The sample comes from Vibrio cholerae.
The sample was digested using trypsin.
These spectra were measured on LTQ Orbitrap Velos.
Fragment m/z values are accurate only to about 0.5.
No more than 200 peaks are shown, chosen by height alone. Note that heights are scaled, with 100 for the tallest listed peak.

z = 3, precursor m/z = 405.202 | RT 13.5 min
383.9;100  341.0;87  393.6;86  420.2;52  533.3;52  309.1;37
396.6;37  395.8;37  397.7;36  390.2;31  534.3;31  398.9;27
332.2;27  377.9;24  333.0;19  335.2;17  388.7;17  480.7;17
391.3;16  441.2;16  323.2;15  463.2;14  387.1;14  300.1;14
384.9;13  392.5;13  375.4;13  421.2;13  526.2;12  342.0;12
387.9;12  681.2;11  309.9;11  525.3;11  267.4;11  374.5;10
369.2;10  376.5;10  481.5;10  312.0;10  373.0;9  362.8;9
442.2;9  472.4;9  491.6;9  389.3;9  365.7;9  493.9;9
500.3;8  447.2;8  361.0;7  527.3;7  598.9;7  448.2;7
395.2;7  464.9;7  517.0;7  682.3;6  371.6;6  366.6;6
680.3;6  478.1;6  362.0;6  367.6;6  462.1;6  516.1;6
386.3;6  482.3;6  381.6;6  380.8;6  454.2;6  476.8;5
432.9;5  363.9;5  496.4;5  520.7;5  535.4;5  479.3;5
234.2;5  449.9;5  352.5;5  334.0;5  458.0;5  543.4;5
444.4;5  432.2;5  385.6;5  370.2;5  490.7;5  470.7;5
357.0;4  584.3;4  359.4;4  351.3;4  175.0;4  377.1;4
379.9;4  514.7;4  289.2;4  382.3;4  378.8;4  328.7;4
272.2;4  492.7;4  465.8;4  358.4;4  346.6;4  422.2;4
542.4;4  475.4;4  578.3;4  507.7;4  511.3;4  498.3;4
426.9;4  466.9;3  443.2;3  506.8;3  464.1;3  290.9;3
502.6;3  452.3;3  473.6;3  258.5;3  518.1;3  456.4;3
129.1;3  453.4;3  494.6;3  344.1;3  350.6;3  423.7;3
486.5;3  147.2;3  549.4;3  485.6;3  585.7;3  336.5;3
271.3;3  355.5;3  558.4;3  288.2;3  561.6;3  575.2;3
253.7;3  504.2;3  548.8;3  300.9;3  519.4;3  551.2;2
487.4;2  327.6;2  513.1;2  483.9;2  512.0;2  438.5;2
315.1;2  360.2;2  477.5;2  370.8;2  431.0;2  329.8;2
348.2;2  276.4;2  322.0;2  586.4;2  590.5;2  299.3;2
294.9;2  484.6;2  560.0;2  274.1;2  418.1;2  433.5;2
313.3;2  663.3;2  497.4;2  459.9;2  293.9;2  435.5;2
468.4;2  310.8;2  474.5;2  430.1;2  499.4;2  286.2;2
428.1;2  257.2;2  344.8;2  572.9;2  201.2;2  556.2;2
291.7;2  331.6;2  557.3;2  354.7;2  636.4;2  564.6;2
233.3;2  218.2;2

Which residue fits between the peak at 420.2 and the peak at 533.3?
Gap of 113.1 observed, consistent with residue mass 113.1 for leucine or isoleucine (L/I).

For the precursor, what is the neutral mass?
Subtract 1.00728 from the m/z and multiply the result by 3: 1212.584 Da.

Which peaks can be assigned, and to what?
y4 at 420.2, y5 +I at 533.3, y9²⁺ at 463.2, b6 at 681.2, b8²⁺ +IS at 441.2, y5²⁺ or b5²⁺ at 267.4, y6²⁺ or b6²⁺ at 341.0, y4 M+1 at 421.2, b6 M+1 at 682.3

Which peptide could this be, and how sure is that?
C[+57.0215]KSGTM[+15.9949]ISVSK (confidence 0.99)